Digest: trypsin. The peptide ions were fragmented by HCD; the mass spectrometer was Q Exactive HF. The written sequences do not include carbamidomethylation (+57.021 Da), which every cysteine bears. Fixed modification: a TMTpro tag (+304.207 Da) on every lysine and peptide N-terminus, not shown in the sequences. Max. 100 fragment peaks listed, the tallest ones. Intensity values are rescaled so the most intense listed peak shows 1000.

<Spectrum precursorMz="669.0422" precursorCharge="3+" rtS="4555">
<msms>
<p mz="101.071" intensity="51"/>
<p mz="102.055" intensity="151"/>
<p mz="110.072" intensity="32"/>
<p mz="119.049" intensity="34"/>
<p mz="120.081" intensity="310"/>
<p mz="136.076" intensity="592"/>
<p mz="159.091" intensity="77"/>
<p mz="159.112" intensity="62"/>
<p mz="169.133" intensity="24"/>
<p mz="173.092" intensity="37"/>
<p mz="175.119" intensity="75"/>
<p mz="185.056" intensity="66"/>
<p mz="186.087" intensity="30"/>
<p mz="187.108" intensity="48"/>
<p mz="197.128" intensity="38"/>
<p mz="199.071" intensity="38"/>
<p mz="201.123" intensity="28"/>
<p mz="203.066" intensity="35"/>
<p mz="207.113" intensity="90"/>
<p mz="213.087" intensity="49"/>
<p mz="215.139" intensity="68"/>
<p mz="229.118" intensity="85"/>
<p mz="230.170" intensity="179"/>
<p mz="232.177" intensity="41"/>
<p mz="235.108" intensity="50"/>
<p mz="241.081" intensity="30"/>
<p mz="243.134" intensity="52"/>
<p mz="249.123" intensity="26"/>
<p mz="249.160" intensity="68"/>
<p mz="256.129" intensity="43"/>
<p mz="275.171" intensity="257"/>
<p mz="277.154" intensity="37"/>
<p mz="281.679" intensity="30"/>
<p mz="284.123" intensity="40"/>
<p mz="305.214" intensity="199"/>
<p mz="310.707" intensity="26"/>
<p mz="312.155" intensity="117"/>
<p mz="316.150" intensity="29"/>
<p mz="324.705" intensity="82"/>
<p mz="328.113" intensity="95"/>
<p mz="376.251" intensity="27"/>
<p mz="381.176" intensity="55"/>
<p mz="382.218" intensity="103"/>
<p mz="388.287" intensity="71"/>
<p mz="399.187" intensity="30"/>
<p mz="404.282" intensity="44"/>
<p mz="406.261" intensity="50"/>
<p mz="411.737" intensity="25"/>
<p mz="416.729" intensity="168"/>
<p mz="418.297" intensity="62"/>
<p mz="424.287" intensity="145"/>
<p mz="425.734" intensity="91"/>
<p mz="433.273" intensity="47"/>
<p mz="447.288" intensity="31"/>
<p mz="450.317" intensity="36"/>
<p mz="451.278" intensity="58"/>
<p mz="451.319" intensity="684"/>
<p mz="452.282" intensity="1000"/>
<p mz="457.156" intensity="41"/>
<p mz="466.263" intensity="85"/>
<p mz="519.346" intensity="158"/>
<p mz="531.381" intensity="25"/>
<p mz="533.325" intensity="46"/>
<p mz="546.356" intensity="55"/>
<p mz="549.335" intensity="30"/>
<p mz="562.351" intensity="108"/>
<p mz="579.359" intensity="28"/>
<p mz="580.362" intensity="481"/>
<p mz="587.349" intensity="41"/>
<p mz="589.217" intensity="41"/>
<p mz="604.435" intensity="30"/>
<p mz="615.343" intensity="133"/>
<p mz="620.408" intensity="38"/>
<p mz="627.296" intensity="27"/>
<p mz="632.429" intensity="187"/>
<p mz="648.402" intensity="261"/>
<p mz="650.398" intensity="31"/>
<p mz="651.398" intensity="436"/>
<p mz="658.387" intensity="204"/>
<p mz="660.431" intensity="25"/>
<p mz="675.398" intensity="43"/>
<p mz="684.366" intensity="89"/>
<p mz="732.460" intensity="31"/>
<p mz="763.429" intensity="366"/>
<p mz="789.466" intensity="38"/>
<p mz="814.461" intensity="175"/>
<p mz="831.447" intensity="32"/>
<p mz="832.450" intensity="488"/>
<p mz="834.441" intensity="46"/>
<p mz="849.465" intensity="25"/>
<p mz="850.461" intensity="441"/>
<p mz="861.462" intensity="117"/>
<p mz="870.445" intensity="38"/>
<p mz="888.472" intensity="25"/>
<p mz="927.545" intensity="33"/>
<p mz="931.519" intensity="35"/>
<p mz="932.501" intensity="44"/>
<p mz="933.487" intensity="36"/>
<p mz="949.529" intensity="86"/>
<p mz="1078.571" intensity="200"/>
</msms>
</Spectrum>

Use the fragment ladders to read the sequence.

The precursor's neutral mass is 2004.105 Da, given m/z 669.0422 and charge 3+.

y ladder (C-terminus first), start = water + proton (19.018):
y1 451.319: +432.301 = K(+304.21)
y2 580.362: +129.043 = E
y3 651.398: +71.036 = A
y4 814.461: +163.063 = Y
y5 927.545: +113.084 = L/I
End of the y ladder to MH+: 1077.57 = an unassigned stretch

b series, read from the N-terminus, starting from a proton (1.007):
b1 452.282: +451.275 = F with the terminal +304.21
b2 549.335: +97.053 = P
b3 648.402: +99.067 = V
b4 763.429: +115.027 = D
b5 850.461: +87.032 = S
b6 949.529: +99.068 = V
b7 1078.571: +129.042 = E

Peptide: FPVDSVELYAEK | calculated mass: 2004.106 Da. The masses do not tell L from I, so that choice is not read from the ladders.

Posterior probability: 0.99
Annotation: 102.055 immonium E; 120.081 immonium F; 136.076 immonium Y; 159.112 int SV-CO; 169.133 int PV-CO; 185.056 int DS-H2O; 187.108 int SV; 197.128 int PV; 201.123 int VE-CO; 203.066 int DS; 207.113 int YA-CO; 215.139 int EL-CO; 229.118 int VE; 235.108 int YA; 243.134 int EL; 249.160 int LY-CO; 277.154 int LY; 281.679 y2-H2O²⁺; 305.214 tag ion; 312.155 int PVD; 316.150 int SVE; 399.187 int PVDS; 424.287 a1; 451.319 y1; 452.282 b1; 549.335 b2; 562.351 y2-H2O; 580.362 y2; 620.408 a3; 627.296 int PVDSVE; 648.402 b3; 651.398 y3; 763.429 b4; 814.461 y4; 832.450 b5-H2O; 850.461 b5; 927.545 y5; 931.519 b6-H2O; 949.529 b6; 1078.571 b7